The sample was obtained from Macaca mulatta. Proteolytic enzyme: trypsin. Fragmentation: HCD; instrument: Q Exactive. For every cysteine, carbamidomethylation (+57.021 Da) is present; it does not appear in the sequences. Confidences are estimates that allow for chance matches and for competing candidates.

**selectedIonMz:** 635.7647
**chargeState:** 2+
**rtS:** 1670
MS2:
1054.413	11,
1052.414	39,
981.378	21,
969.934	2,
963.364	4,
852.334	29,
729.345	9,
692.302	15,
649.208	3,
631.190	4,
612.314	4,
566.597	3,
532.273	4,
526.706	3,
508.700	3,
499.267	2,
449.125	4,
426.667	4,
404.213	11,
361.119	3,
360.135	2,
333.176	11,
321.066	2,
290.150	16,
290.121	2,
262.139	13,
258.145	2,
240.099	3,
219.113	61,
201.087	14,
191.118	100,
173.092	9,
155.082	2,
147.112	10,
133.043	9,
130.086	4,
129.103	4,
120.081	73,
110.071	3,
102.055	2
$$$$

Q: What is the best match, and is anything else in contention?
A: AFAECCQAADK 99%

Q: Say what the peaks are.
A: 102.055: imm(E), 120.081: imm(F), 129.103: y1-H2O, 130.086: y1-NH3, 133.043: imm(C(cam)), 147.112: y1, 173.092: int(AE-CO), 191.118: a2, 201.087: int(AE), 219.113: b2, 262.139: y2, 290.150: b3, 321.066: int(CC), 333.176: y3, 360.135: int(CQA), 361.119: int(AEC), 404.213: y4, 426.667: y7^2, 449.125: int(CCQ), 526.706: y9^2, 532.273: y5, 692.302: y6, 852.334: y7, 963.364: y8-H2O, 981.378: y8, 1052.414: y9

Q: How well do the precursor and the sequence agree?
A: The calculated m/z equals 635.7632; accordingly, the error equals +2.4 ppm.

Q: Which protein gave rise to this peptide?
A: Albumin (ALB, Q28522), residues 180 to 190 (not unique: other genes encoding it, 1).

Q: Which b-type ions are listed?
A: b2 and b3.

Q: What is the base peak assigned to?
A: Ion a2 is the peak at m/z 191.118: the first 2 residues (AF), charge 1+, minus CO.